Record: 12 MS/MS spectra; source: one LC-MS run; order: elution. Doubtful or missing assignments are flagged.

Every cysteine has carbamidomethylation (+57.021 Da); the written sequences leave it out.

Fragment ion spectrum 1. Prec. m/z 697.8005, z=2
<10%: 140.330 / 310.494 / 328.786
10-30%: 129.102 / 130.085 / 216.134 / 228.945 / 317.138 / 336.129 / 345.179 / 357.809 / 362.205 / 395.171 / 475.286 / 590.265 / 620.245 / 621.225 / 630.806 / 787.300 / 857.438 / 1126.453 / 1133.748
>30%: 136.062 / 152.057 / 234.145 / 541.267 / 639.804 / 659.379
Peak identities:
234.145 → y2
362.205 → y3
475.286 → y4
659.379 → y6
590.265 → y10^2
129.102 → y1-H2O
130.085 → y1-NH3
216.134 → y2-H2O
345.179 → y3-NH3
857.438 → y8-H3PO4
541.267 → y10-H3PO4^2
336.129 → b3-NH3
Proposed peptide: QSHSES(ph)PSLQSK
Chance of being right: 90%
Other possibilities: QSHS(ph)ESPSLQSK (confidence 10%)
Localization is not certain.
Molecular formula: C53H88N17O25P
Theoretical neutral mass: 1393.5875 Da
Matched intensity: 49%
Taxon: Homo sapiens
Order not fixed by the main ion series: Q1-S2, H3-S6, P7-S8, S11-K12

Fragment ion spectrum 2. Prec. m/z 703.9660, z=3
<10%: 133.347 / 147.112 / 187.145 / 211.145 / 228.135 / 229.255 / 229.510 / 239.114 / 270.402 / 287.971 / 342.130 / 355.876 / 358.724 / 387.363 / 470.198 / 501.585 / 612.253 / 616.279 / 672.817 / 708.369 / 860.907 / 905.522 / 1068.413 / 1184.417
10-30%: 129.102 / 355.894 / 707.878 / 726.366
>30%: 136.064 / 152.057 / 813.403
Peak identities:
147.112 → y1
726.366 → y6
813.403 → y7
1184.417 → b10
129.102 → y1-H2O
708.369 → y6-H2O
Proposed peptide: KDNQESS(ph)DAELSSSEYIK
Chance of being right: 30%
Other possibilities: KDNQES(ph)SDAELSSSEYIK (confidence 25%)
Localization is not certain.

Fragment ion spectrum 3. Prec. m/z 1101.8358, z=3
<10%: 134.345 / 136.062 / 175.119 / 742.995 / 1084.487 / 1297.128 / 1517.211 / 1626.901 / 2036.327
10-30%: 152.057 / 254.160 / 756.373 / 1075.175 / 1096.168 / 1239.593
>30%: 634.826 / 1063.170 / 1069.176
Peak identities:
175.119 → y1
634.826 → y12^2
756.373 → y15^2
1239.593 → y24^2
254.160 → b2
1084.487 → y21-NH3^2
1069.176 → prec-H3PO4^3
1096.168 → prec-NH3^3
Proposed peptide: RPQYS(ph)NPPVQGEVMEGADNQGAGEQGRPVR
Chance of being right: 35%
Other possibilities: RPQY(ph)SNPPVQGEVMEGADNQGAGEQGRPVR (confidence 25%)
Localization is not certain.

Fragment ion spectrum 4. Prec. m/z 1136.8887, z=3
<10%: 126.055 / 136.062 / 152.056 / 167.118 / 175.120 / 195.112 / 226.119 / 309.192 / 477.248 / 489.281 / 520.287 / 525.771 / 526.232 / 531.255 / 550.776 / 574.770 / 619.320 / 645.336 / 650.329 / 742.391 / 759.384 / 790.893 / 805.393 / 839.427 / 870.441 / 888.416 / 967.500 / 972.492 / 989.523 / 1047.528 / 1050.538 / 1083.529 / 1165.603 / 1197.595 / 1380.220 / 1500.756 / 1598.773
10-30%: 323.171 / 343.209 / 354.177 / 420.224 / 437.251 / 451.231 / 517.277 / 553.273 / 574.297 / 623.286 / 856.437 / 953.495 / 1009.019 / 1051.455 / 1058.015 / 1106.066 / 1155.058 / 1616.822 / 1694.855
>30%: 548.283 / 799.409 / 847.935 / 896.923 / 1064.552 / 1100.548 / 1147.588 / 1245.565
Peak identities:
175.120 → y1
343.209 → y3
1051.455 → y9
526.232 → y9^2
574.770 → y10^2
1245.565 → y11
623.286 → y11^2
896.923 → y16^2
1058.015 → y19^2
1155.058 → y21^2
553.273 → b5
650.329 → b6
972.492 → b9
1100.548 → b10
1197.595 → b11
1616.822 → b15
759.384 → y7-H3PO4
856.437 → y8-H3PO4
953.495 → y9-H3PO4
477.248 → y9-H3PO4^2
1050.538 → y10-H3PO4
525.771 → y10-H3PO4^2
1147.588 → y11-H3PO4
574.297 → y11-H3PO4^2
1500.756 → y14-H3PO4
799.409 → y15-H3PO4^2
1694.855 → y16-H3PO4
847.935 → y16-H3PO4^2
888.416 → y16-NH3^2
1009.019 → y19-H3PO4^2
1106.066 → y21-H3PO4^2
1083.529 → b10-NH3
167.118 → int. PP-CO
195.112 → int. PP
226.119 → int. PQ
323.171 → int. QPP
354.177 → int. PQQ
420.224 → int. QPPP
451.231 → int. QQPP
517.277 → int. PPPPQ
548.283 → int. PPPQQ
645.336 → int. PPPQQP
Proposed peptide: APQQQPPPQQPPPPQPPPQQPPPPPSYS(ph)PAR
Chance of being right: 80%
Other possibilities: APQQQPPPQQPPPPQPPPQQPPPPPS(ph)YSPAR (confidence 15%)
Localization is not certain.
Taxon: Homo sapiens

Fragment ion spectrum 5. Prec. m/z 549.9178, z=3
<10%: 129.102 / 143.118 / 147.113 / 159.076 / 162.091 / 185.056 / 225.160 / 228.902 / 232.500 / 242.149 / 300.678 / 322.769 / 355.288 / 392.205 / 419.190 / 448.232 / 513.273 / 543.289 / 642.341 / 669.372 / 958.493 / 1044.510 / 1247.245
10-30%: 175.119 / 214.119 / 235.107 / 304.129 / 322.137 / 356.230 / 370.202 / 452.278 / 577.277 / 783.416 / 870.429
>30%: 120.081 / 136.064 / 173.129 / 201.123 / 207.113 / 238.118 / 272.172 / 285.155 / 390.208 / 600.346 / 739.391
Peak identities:
175.119 → y1
390.208 → y3
600.346 → y5
300.678 → y5^2
235.107 → b2
322.137 → b3
669.372 → y6-H3PO4
783.416 → y7-H3PO4
392.205 → y7-H3PO4^2
1044.510 → y10-H3PO4
304.129 → b3-H2O
207.113 → a2
159.076 → int. AS
173.129 → int. SL-CO
201.123 → int. SL
120.081 → immonium F
Proposed peptide: SFSLASSSNS(ph)PISQR
Chance of being right: 98%
Molecular formula: C65H107N20O28P
Theoretical neutral mass: 1646.7301 Da
Matched intensity: 50%
Taxon: Homo sapiens
Order not fixed by the main ion series: S1-F2, L4-S10, P11-I12, S13-Q14

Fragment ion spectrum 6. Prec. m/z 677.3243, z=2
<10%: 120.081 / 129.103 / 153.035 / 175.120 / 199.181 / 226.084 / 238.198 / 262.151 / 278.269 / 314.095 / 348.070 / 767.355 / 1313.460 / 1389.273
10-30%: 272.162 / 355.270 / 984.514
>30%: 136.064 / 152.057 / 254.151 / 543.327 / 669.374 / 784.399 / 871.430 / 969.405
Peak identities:
175.120 → y1
262.151 → y2
543.327 → y5
767.355 → y7
969.405 → y9
272.162 → b3
669.374 → y7-H3PO4
784.399 → y8-H3PO4
871.430 → y9-H3PO4
984.514 → y10-H3PO4
254.151 → b3-H2O
Proposed peptide: GTLLSDGS(ph)PALSR
Chance of being right: 99%
Molecular formula: C53H93N16O23P
Theoretical neutral mass: 1352.6337 Da
Matched intensity: 63%
Taxon: Homo sapiens
Order not fixed by the main ion series: G1-L3, S5-D6, G7-S8, P9-L11

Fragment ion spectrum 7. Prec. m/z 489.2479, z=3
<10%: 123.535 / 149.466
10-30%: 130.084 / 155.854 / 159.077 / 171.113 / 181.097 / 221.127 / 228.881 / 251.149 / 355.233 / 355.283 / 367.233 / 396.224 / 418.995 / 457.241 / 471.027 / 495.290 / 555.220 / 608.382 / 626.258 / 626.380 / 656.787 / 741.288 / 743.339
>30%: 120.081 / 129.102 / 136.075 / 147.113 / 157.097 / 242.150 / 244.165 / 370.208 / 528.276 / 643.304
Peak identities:
147.113 → y1
244.165 → y2
555.220 → y5
626.258 → y6
741.288 → y7
242.150 → b2
355.233 → b3
626.380 → b6
129.102 → y1-H2O
130.084 → y1-NH3
157.097 → y3-H3PO4^2
370.208 → y4-H3PO4
457.241 → y5-H3PO4
528.276 → y6-H3PO4
643.304 → y7-H3PO4
608.382 → b6-H2O
159.077 → int. AS
171.113 → int. AV
Proposed peptide: IQIVTAVDASGS(ph)PK
Chance of being right: 98%
Molecular formula: C60H105N16O24P
Theoretical neutral mass: 1464.7225 Da
Matched intensity: 65%
Taxon: Homo sapiens
Order not fixed by the main ion series: I1-Q2, V4-A6, S10-S12

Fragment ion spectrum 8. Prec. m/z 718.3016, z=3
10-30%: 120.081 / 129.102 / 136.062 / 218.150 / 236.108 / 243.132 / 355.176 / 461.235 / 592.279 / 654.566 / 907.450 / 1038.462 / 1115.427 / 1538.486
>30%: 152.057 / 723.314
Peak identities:
218.150 → y2
461.235 → y5
592.279 → y6
723.314 → y7
907.450 → y9
1038.462 → y10
1115.427 → b10
129.102 → y1-H2O
Proposed peptide: KSS(ph)LDSNSSEMAIMMGADAK
Chance of being right: 20%
Other possibilities: KS(ph)SLDSNSSEMAIMMGADAK (confidence 20%); KSSLDS(ph)NSSEMAIMMGADAK (confidence 20%); KSSLDSNS(ph)SEMAIMMGADAK (confidence 20%)
Localization is not certain.

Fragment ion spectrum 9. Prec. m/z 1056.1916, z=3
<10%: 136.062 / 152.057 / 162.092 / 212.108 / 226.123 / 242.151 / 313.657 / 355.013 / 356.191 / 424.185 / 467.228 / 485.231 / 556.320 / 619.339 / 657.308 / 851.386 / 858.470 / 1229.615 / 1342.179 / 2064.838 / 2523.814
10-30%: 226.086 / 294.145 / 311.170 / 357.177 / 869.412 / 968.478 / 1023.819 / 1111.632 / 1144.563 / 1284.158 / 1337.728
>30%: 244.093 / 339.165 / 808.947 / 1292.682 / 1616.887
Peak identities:
1111.632 → y9
556.320 → y9^2
1337.728 → y11
244.093 → b2
357.177 → b3
1616.887 → y14-H3PO4
808.947 → y14-H3PO4^2
1292.682 → y24-H3PO4^2
226.086 → b2-H2O
339.165 → b3-H2O
467.228 → b4-H2O
242.151 → int. LQ
356.191 → int. NLQ
Proposed peptide: ENLQPQSSGVQGQVPIS(ph)PEPLQRPEMLK
Chance of being right: 90%
Molecular formula: C133H221N38O47PS
Theoretical neutral mass: 3165.5530 Da
Matched intensity: 66%
Taxon: Homo sapiens
Order not fixed by the main ion series: E1-N2, Q4-S17, P18-E19, P20-K28

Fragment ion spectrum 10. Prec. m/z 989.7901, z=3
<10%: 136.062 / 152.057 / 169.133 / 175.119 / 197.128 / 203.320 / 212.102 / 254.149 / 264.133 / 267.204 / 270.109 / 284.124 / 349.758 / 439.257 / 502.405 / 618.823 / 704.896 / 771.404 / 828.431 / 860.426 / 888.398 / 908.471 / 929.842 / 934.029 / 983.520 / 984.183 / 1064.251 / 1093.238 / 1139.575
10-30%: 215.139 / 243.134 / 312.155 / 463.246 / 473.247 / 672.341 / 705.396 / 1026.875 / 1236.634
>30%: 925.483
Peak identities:
175.119 → y1
473.247 → y4
672.341 → y6
771.404 → y7
828.431 → y8
925.483 → y9
463.246 → y9^2
1139.575 → y11
1236.634 → y12
618.823 → y12^2
243.134 → b2
439.257 → b4-H2O
215.139 → a2
169.133 → int. PV-CO
197.128 → int. PV
212.102 → int. PN
254.149 → int. PGV
270.109 → int. DPG
312.155 → int. PVD
Proposed peptide: ELLTSDS(ph)PPHNDIMTPVDPGVAQPNSR
Chance of being right: 50%
Other possibilities: ELLTSDSPPHNDIMT(ph)PVDPGVAQPNSR (confidence 20%); ELLTS(ph)DSPPHNDIMTPVDPGVAQPNSR (confidence 10%); ELLT(ph)SDSPPHNDIMTPVDPGVAQPNSR (confidence 5%)
Localization is not certain.
Taxon: Homo sapiens

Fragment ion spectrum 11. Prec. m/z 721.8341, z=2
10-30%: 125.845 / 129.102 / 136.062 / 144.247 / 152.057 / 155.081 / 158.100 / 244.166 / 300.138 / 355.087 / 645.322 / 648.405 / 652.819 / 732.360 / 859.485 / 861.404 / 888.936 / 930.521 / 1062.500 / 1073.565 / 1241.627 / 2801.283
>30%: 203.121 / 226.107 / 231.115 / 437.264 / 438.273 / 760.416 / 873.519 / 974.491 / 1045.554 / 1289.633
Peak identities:
760.416 → y6
859.485 → y7
930.521 → y8
1045.554 → y9
300.138 → b3-H3PO4
Proposed peptide: MS(ph)VDAVEIETLR
Chance of being right: 90%
Molecular formula: C57H100N15O24PS
Theoretical neutral mass: 1441.6524 Da
Matched intensity: 19%
Taxon: Homo sapiens
Order not fixed by the main ion series: M1-V3, E7-R12

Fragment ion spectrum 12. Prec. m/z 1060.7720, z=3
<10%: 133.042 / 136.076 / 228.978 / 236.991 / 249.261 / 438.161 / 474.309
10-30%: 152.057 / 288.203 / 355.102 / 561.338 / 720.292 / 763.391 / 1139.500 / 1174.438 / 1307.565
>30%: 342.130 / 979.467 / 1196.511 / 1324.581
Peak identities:
288.203 → y2
474.309 → y4
561.338 → y5
763.391 → y7
979.467 → y9
1139.500 → y10
1196.511 → y11
1324.581 → y12
1307.565 → y12-NH3
438.161 → b4-H3PO4
720.292 → b7-H3PO4
342.130 → int. PED
133.042 → immonium C(cam)
Proposed peptide: (pyro)-QEQS(ph)PNANNDQPEDLIQGCSESDSSVLR
Chance of being right: 90%
Molecular formula: C123H195N38O57PS
Theoretical neutral mass: 3179.2987 Da
Matched intensity: 84%
Taxon: Homo sapiens
Order not fixed by the main ion series: Q1-I16, S20-E21, S22-D23, S25-V26, L27-R28

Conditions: The sample analysed here came from Homo sapiens. Sample conditions: strain: Nalm-6; material: leukaemia cells isolated from co-culture; health: acute lymphoblastic leukaemia; medium: RPMI 1640 with 10% FBS; extract: phosphopeptides (TiO2 enrichment). For digestion, trypsin was used. These spectra were measured on Q Exactive.